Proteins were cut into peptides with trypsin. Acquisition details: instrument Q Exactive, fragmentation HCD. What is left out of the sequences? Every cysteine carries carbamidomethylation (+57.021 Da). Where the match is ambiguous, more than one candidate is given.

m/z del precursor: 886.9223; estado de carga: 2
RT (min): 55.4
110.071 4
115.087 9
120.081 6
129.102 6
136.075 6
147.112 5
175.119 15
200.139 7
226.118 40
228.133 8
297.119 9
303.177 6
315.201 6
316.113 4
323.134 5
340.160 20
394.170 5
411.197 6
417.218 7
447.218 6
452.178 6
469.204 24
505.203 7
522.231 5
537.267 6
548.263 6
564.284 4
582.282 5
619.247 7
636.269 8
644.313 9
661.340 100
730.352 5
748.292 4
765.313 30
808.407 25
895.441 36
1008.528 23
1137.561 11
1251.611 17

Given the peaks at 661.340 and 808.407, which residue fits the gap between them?
The match is phenylalanine (F): gap 147.067, residue mass 147.068.

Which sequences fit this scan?
1. (pyro)-QANPQNELSFPFNQR | secure, 99%

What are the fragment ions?
120.08 -> Imm-F; 175.12 -> y_1; 226.12 -> int(PQ); 297.12 -> b_3; 303.18 -> y_2; 340.16 -> int(NPQ); 394.17 -> b_4; 411.20 -> int(ANPQ); 417.22 -> y_3; 469.20 -> int(PQNE); 505.20 -> b_5-NH3; 522.23 -> b_5; 564.28 -> y_4; 619.25 -> b_6-NH3; 636.27 -> b_6; 644.31 -> y_5-NH3; 661.34 -> y_5; 730.35 -> y_12-NH3++; 748.29 -> b_7-NH3; 765.31 -> b_7; 808.41 -> y_6; 895.44 -> y_7; 1008.53 -> y_8; 1137.56 -> y_9; 1251.61 -> y_10

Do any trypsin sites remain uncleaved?
Count: 0.

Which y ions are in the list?
y1, y2, y3, y4, y5, y6, y7, y8, y9 and y10.

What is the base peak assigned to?
For m/z 661.340, the assignment is y_5: the last 5 residues (PFNQR), charge 1+.

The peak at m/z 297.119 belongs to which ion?
mz=297.119; ion=b_3; description=the first 3 residues (QAN), charge 1+